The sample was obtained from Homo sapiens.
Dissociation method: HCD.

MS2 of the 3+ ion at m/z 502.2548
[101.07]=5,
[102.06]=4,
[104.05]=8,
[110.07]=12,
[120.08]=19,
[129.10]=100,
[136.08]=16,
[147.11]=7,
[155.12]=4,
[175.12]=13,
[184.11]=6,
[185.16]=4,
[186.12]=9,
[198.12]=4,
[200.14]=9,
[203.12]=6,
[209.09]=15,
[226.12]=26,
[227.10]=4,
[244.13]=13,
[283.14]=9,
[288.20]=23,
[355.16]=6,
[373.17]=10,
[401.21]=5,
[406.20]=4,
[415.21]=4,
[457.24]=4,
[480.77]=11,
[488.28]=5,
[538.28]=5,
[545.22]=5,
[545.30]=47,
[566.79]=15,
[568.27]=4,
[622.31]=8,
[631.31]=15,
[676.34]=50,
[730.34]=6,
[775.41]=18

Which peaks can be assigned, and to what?
imm. E (102.06), imm. M (104.05), y1 (175.12), int(GK) (186.12), b2-H2O (226.12), b2-NH3 (227.10), b2 (244.13), y2 (288.20), b3-H2O (355.16), b3 (373.17), b8-H2O^2 (406.20), b8^2 (415.21), y9^2 (480.77), y4 (488.28), y10^2 (538.28), b5 (545.22), y5 (545.30), y11^2 (566.79), y12-H2O^2 (622.31), y12^2 (631.31), y6 (676.34), b7 (730.34), y7 (775.41)

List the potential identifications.
  DKEGN[+0.9840]GKVMGAELR - 0.99

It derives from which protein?
Myosin light chain 6B (MYL6B, P14649), residues 154 to 167.

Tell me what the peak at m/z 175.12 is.
m/z 175.12 represents y1, namely the last residue (R), charge 1+.

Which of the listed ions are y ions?
y1, y2, y4, y5, y6, y7, y9, y10, y11 and y12.